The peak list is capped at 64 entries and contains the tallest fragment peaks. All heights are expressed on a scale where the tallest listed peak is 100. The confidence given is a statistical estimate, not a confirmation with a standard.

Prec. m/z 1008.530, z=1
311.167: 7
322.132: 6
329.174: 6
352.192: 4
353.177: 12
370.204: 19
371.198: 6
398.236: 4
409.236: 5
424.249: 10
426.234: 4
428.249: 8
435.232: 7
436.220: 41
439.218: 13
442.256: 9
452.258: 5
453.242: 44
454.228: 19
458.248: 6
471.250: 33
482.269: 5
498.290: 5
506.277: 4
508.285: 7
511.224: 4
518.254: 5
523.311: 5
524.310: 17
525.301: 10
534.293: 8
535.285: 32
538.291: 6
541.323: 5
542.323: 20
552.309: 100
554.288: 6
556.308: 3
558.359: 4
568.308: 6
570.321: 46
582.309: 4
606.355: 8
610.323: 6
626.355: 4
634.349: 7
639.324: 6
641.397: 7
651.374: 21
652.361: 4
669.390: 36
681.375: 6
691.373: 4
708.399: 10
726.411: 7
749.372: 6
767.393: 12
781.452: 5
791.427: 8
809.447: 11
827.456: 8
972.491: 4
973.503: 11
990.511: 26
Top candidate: QLQTVVGTY
Match confidence: confident, 99%
Next best: none found
Modified residues: none
Molecular formula: C45H73N11O15
Monoisotopic mass: 1007.5288 Da
Matched intensity: 59%
Protein match: Caprin-1 (CAPRIN1, Q14444)
Protein positions: 565-573
Protein's organism: Homo sapiens
Order not shown by the fragments: Q1-L2
Peak labels: 370.20 is b(3)+, 428.25 is internal-QTVV, 439.22 is y(4)+, 453.24 is b(4)-H2O+, 454.23 is b(4)-NH3+, 471.25 is b(4)+, 538.29 is y(5)+, 542.32 is a(5)+, 552.31 is b(5)-H2O+, 570.32 is b(5)+, 639.32 is y(6)+, 641.40 is a(6)+, 651.37 is b(6)-H2O+, 652.36 is b(6)-NH3+, 669.39 is b(6)+, 708.40 is b(7)-H2O+, 726.41 is b(7)+, 749.37 is y(7)-H2O+, 767.39 is y(7)+, 809.45 is b(8)-H2O+, 827.46 is b(8)+, 990.51 is precursor-H2O+

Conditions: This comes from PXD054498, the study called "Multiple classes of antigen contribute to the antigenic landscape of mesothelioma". The specimen is from Homo sapiens. Recorded for this sample: material: pleural effusion cells; clinical group: epithelioid malignant pleural mesothelioma; extract: HLA class I peptides (W6/32 immunoprecipitation). Sample preparation did not include digestion with a protease. Analysis was carried out on Bruker Daltonics timsTOF series.